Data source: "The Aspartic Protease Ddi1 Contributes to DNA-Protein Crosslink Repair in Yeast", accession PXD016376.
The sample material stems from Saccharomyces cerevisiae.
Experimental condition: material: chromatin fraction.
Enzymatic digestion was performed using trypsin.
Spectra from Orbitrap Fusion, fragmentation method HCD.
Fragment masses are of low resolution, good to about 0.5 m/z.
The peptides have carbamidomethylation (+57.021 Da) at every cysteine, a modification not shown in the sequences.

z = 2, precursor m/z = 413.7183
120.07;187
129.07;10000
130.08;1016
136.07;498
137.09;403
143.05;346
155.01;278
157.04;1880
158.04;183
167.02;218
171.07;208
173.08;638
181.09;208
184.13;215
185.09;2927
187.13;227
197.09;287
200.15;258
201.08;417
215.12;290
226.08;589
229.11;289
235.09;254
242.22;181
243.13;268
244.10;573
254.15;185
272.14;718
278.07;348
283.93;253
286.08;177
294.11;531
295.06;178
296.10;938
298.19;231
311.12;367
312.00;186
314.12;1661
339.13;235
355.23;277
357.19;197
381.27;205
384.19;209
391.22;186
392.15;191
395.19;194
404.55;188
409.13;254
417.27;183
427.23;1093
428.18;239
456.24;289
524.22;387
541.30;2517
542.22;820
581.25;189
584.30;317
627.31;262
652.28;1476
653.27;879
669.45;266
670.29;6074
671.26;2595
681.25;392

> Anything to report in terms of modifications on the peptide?
Yes (a heavy SILAC label on R7).

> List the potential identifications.
GVENIER[Label:13C(6)15N(4)] - 99%

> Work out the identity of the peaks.
mz,ion
129.07,a2
157.04,b2
185.09,y1
296.10,y2-H2O
314.12,y2
427.23,y3
428.18,y3 isotope
524.22,y4-NH3
541.30,y4
542.22,y4 isotope
652.28,y5-H2O
670.29,y5
671.26,y5 isotope

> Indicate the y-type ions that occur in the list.
y1, y2, y3, y4 and y5.

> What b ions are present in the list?
b2.